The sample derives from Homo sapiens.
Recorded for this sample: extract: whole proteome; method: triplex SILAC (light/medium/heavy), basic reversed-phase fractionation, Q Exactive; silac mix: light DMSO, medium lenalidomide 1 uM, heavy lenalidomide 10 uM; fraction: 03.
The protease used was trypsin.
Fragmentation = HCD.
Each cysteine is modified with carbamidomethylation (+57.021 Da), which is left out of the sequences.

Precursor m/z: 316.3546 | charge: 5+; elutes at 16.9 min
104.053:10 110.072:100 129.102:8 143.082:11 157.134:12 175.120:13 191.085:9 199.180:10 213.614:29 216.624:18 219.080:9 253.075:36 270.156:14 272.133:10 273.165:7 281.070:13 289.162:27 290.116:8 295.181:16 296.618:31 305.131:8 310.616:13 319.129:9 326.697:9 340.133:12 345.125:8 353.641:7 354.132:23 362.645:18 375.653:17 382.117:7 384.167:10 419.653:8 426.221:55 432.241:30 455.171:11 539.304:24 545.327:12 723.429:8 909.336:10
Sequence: CHTTHSMALIHNR
P(correct): 0.99
Elemental formula: C64H104N24O19S2 | Theoretical neutral mass: 1576.7351 Da | Mass error: +1.0 ppm | Backbone bonds with an ion: 8 of 12 | Species: Homo sapiens | Neutral mass: 1576.737 Da
Ion assignments: 110.072 H immonium | 426.221 y3 | 213.614 y3++ | 289.162 y2 | 539.304 y4 | 362.645 b6++ | 270.156 y4++ | 175.120 y1 | 272.133 y2-NH3 | 104.053 M immonium | 191.085 SM-CO internal | 319.129 b5++ | 219.080 SM internal | 326.697 y5++ | 290.116 SMA internal | 723.429 y6 | 353.641 b6-H2O++